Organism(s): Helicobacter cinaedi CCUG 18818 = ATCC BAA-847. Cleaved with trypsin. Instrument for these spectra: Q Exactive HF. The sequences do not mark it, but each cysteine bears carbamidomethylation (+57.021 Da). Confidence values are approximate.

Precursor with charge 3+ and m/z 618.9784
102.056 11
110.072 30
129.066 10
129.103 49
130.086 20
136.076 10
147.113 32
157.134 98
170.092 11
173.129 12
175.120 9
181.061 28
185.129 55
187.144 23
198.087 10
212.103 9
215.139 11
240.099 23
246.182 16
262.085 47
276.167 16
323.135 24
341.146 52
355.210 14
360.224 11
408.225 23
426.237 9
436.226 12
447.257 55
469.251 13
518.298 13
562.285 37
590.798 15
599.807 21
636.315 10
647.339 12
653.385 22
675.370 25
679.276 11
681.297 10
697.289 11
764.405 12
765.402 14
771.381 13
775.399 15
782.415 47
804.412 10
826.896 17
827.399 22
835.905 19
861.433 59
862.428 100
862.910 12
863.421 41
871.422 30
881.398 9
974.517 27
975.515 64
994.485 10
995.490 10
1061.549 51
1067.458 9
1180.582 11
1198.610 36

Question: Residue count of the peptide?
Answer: 17 amino acid residues.

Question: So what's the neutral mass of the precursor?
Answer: Neutral mass: 1853.913 Da; formula: (m/z − 1.00728) × 3.

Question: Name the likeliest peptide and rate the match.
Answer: LAENTQHSLGEIDSNVK
Posterior probability: 99%

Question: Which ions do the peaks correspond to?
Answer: 102.056 immonium E; 110.072 immonium H; 129.103 y1-H2O; 130.086 y1-NH3; 147.113 y1; 157.134 a2; 185.129 b2; 246.182 y2; 360.224 y3; 447.257 y4; 562.285 y5; 590.798 y11-H2O^2+; 599.807 y11^2+; 675.370 y6; 771.381 y14^2+; 804.412 y7; 826.896 y15-H2O^2+; 827.399 y15-H2O^2+ M+1; 835.905 y15^2+; 861.433 y8; 862.910 y16-NH3^2+; 871.422 y16^2+; 974.517 y9; 1061.549 y10; 1198.610 y11
Probable co-eluting peptide: NM[Oxidation]ISQELETR, charge 2, m/z 618.80; its peaks: 175.120 y1; 262.085 b2; 276.167 y2; 518.298 y4; 647.339 y5; 775.399 y6; 862.428 y7; 975.515 y8